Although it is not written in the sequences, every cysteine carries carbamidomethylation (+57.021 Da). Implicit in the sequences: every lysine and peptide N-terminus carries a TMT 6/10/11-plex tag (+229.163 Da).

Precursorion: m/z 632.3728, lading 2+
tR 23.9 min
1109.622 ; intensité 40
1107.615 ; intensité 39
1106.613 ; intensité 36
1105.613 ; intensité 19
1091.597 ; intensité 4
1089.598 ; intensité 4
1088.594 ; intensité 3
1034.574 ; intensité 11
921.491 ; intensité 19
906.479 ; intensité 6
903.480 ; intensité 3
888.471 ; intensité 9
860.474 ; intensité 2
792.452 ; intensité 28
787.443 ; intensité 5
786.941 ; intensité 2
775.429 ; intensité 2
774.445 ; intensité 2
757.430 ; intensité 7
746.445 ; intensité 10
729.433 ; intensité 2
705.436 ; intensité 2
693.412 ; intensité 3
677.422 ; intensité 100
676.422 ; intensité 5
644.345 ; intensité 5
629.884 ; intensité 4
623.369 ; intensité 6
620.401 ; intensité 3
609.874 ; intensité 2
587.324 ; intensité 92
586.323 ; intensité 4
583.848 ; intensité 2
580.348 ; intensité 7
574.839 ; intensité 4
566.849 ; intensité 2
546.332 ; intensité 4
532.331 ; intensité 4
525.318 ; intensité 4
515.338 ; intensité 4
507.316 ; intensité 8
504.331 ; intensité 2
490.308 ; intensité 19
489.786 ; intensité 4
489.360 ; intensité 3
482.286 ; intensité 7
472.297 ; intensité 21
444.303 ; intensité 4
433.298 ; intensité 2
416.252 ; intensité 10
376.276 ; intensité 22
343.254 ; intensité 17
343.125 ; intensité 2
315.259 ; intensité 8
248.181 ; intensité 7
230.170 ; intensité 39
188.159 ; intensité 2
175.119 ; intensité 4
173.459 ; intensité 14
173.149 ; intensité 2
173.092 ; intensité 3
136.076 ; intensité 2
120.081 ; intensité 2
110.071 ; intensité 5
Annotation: 376.276 is y1, 507.316 is y2, 620.401 is y3, 677.422 is y4, 792.452 is y5, 921.491 is y6, 343.254 is b1, 472.297 is b2, 587.324 is b3, 644.345 is b4, 757.430 is b5, 888.471 is b6, 775.429 is y5-NH3, 903.480 is y6-H2O, 315.259 is a1, 444.303 is a2, 729.433 is a5, 860.474 is a6, 623.369 is precursor-H2O++, 230.170 is intact tag
Potential peptides: {"LEN[Deamidated]GLMK": "99%"}
Modifications: deamidation on N3
Matched intensity: 55%
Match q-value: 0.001
Observed mass: 1262.731 Da

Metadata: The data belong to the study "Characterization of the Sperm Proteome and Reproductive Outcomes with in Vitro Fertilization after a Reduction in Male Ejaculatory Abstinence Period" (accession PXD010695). Species: Homo sapiens. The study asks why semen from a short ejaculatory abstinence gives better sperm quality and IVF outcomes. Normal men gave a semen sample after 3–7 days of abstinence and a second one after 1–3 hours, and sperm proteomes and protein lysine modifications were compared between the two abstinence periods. Conditions of this sample: material: sperm from semen; clinical group: normal. The proteins were cleaved with trypsin. Mass spectrometer Orbitrap Fusion, fragmentation HCD.